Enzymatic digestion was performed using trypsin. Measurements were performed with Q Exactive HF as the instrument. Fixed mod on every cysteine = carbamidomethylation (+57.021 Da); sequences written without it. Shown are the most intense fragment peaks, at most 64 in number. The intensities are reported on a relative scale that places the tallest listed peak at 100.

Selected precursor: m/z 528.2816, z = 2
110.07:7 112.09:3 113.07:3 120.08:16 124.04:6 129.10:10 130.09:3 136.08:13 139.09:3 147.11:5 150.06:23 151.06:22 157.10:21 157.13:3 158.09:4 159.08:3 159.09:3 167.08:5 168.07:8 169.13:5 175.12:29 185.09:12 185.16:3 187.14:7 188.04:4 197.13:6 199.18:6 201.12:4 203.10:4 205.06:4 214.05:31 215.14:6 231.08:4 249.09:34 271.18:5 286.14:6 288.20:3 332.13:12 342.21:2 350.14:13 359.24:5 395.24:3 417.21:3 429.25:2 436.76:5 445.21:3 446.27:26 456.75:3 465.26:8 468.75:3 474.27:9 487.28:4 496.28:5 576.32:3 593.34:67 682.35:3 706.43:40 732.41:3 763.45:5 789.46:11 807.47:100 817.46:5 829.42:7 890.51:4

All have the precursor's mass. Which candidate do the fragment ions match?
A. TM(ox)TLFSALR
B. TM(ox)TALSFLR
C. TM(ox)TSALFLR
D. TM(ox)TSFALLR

(A)
Count of matched b and y ions: 9 for A, 6 for B, 6 for C and 6 for D.

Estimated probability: 99%
Ion assignments: {"807.47": "y7", "593.34": "y5", "706.43": "y6", "249.09": "b2", "175.12": "y1", "446.27": "y4", "120.08": "Imm-F", "350.14": "b3", "332.13": "b3-H2O", "185.09": "b2-CH4SO", "789.46": "y7-H2O", "187.14": "internal TL-CO", "197.13": "internal TL-H2O", "286.14": "b3-CH4SO", "215.14": "internal TL", "359.24": "y3", "271.18": "y2-NH3", "496.28": "p-CH4SO++", "890.51": "y8-CH4SO", "231.08": "b2-H2O", "158.09": "y1-NH3", "288.20": "y2", "576.32": "y5-NH3", "468.75": "y8-H2O++", "395.24": "y7-H2O++", "445.21": "b4-H2O", "112.09": "Imm-R-NH3", "159.08": "internal SA", "429.25": "y4-NH3", "342.21": "y3-NH3"}